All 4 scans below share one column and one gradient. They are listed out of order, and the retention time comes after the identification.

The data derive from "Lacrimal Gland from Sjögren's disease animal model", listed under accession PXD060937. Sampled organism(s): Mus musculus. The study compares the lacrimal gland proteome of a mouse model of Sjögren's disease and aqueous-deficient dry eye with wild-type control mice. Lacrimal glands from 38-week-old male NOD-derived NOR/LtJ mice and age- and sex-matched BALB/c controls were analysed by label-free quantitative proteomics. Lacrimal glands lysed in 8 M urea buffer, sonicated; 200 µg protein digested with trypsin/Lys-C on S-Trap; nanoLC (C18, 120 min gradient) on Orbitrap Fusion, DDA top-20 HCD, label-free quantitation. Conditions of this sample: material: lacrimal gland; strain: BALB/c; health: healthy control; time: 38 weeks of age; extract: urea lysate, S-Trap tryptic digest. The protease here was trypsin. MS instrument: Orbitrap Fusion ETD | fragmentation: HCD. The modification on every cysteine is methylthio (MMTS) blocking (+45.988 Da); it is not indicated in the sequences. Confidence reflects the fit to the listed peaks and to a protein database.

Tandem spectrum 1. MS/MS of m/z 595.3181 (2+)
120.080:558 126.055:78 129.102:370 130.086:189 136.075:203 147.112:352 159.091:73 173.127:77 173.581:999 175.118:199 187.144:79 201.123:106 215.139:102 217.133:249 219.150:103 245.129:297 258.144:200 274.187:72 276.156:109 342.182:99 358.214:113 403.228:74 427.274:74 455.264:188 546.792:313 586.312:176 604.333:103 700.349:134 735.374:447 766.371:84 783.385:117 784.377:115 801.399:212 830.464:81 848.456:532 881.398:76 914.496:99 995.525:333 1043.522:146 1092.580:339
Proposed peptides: {"PPFIMNTLEK": "99%"}
What each peak is: 147.112 = y(1); 276.156 = y(2); 604.333 = y(5); 735.374 = y(6); 848.456 = y(7); 995.525 = y(8); 1092.580 = y(9); 546.792 = y(9)^2; 342.182 = b(3); 455.264 = b(4); 586.312 = b(5); 700.349 = b(6); 801.399 = b(7); 1043.522 = b(9); 129.102 = y(1)-18; 130.086 = y(1)-17; 258.144 = y(2)-18; 783.385 = b(7)-18; 784.377 = b(7)-17; 427.274 = a(4); 187.144 = TL-28 internal; 215.139 = TL internal; 217.133 = PF-28 internal; 245.129 = PF internal; 358.214 = PFI internal; 120.080 = imm. F
Elution time: 96.7 minutes

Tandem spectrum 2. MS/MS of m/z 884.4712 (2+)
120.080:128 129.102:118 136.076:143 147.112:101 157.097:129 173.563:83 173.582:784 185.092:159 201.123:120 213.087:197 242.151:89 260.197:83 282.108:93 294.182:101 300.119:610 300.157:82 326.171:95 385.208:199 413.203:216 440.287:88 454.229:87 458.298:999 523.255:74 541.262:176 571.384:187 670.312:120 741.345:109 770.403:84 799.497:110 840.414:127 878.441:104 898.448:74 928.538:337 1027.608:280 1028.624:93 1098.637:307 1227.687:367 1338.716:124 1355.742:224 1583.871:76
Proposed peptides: {"SPDLQEAVEEVLPTLK": "99%"}
What each peak is: 147.112 = y(1); 260.197 = y(2); 458.298 = y(4); 571.384 = y(5); 799.497 = y(7); 928.538 = y(8); 1027.608 = y(9); 1098.637 = y(10); 1227.687 = y(11); 1355.742 = y(12); 1583.871 = y(14); 185.092 = b(2); 300.119 = b(3); 413.203 = b(4); 541.262 = b(5); 670.312 = b(6); 741.345 = b(7); 840.414 = b(8); 129.102 = y(1)-18; 440.287 = y(4)-18; 1338.716 = y(12)-17; 282.108 = b(3)-18; 523.255 = b(5)-18; 157.097 = a(2); 385.208 = a(4); 213.087 = PD internal; 242.151 = LQ internal; 300.157 = EAV internal; 326.171 = PDL internal; 454.229 = PDLQ internal
Elution time: 97.9 minutes

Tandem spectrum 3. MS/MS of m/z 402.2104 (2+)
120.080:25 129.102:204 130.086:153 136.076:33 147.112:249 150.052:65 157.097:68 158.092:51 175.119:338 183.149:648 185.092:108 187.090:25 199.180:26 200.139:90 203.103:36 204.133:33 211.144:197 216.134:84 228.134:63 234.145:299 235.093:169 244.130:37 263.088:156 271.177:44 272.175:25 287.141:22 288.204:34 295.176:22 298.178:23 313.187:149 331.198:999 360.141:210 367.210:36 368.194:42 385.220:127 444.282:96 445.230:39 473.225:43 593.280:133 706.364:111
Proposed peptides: {"PICLPSK": "99%"}
What each peak is: 147.112 = y(1); 234.145 = y(2); 331.198 = y(3); 444.282 = y(4); 593.280 = y(5); 706.364 = y(6); 211.144 = b(2); 360.141 = b(3); 473.225 = b(4); 129.102 = y(1)-18; 130.086 = y(1)-17; 216.134 = y(2)-18; 313.187 = y(3)-18; 183.149 = a(2); 445.230 = a(4); 157.097 = PS-28 internal; 185.092 = PS internal; 235.093 = IC-28 internal; 263.088 = IC internal; 298.178 = LPS internal
Elution time: 54.9 minutes

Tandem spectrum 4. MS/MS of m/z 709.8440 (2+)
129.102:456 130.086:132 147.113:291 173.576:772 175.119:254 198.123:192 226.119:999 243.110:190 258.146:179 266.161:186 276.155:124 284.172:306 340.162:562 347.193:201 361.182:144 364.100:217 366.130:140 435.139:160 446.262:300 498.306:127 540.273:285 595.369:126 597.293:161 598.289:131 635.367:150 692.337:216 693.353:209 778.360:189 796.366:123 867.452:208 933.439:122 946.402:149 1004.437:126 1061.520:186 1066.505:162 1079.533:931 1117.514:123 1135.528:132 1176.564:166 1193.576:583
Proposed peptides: {"PQNPDMTHTIHK": "99%"}
What each peak is: 147.113 = y(1); 284.172 = y(2); 498.306 = y(4); 635.367 = y(5); 867.452 = y(7); 1079.533 = y(9); 540.273 = y(9)^2; 1193.576 = y(10); 597.293 = y(10)^2; 226.119 = b(2); 340.162 = b(3); 1135.528 = b(10); 129.102 = y(1)-18; 130.086 = y(1)-17; 266.161 = y(2)-18; 1061.520 = y(9)-18; 1176.564 = y(10)-17; 1004.437 = b(9)-18; 1117.514 = b(10)-18; 198.123 = a(2); 243.110 = QN internal
Elution time: 34.8 minutes